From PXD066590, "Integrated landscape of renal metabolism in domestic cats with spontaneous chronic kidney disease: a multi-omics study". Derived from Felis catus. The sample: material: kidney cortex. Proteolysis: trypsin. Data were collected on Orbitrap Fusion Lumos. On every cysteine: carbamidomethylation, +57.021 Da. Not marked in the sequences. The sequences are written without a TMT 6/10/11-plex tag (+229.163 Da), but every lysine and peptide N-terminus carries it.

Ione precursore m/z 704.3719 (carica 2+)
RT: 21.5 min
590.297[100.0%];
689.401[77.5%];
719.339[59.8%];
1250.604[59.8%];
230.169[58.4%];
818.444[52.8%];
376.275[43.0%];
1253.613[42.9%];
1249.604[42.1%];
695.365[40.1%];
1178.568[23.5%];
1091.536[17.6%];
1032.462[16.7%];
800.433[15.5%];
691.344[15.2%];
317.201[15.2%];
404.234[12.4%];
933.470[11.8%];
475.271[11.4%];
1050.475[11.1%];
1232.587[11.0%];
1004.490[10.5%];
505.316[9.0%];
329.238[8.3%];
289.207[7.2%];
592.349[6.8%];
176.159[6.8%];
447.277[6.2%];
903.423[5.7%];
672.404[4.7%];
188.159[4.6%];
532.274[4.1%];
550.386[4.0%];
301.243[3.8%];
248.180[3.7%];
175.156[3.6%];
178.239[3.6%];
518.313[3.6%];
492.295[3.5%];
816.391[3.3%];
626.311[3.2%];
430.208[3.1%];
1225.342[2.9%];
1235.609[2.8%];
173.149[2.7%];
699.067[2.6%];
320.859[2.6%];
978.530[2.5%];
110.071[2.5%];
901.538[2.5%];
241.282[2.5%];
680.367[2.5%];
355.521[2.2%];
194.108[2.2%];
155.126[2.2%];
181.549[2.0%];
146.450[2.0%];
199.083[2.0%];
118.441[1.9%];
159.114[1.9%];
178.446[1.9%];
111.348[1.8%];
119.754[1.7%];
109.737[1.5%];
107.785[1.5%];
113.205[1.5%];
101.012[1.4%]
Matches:
* SSADEPSEK, 0.99
PTMs: only the fixed ones | Theoretical neutral mass: 1406.7295 Da | Precursor error: -0.2 ppm | Share of listed intensity explained: 65% | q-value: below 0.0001 | Protein match: Fructose-1,6-bisphosphatase 1 (FBP1, A0ABI7WF20) | Position in protein: 143-151 | Measured neutral mass: 1406.729 Da | Residues whose order the peaks leave open: none
Peak assignments:
  376.28 y1
  505.32 y2
  592.35 y3
  689.40 y4
  818.44 y5
  933.47 y6
  1091.54 y8
  317.20 b1
  404.23 b2
  475.27 b3
  590.30 b4
  719.34 b5
  816.39 b6
  903.42 b7
  1032.46 b8
  800.43 y5-H2O
  289.21 a1
  447.28 a3
  691.34 a5
  695.37 parent-H2O^2
  230.17 intact tag